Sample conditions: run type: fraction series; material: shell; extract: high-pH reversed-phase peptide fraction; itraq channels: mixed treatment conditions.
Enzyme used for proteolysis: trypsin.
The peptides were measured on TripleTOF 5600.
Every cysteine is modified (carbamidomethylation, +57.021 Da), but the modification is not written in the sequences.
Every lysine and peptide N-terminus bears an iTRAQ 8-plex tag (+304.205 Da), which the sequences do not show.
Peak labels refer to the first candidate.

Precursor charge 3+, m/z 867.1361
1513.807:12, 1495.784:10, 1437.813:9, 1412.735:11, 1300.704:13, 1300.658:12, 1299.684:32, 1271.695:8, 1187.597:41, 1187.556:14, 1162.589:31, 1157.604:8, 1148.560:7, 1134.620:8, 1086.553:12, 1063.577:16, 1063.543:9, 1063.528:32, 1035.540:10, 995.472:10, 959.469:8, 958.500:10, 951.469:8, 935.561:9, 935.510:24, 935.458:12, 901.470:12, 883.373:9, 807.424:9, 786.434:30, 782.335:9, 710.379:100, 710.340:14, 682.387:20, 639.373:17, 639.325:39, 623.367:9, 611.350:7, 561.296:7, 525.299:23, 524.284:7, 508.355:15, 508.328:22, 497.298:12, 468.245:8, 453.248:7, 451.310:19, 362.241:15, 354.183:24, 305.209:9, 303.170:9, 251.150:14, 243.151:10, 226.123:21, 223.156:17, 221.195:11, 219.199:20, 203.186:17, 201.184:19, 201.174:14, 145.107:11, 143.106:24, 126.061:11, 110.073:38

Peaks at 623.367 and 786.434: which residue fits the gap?
That is a gap of 163.067, so it matches tyrosine (Y) (residue mass 163.063).

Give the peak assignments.
451.310 y1, 623.367 y3, 786.434 y4, 901.470 y5, 1086.553 y7, 1187.597 y8, 1300.658 y9, 362.241 b1, 525.299 b2, 710.379 b4, 807.424 b5, 1063.543 b7, 1299.684 b9, 1412.735 b10, 1513.807 b11, 1495.784 b11-H2O, 497.298 a2, 611.350 a3, 682.387 a4, 453.248 internal PQQV, 110.073 imm H

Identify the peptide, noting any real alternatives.
1. GYNAPQQVHITQGDYDGK | near certain, 99%

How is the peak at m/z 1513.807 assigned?
Ion: b11. m/z: 1513.807. Corresponds to the first 11 residues (GYNAPQQVHIT), charge 1+.

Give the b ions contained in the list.
b1, b2, b4, b5, b7, b9, b10 and b11.

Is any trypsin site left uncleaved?
Count: 0.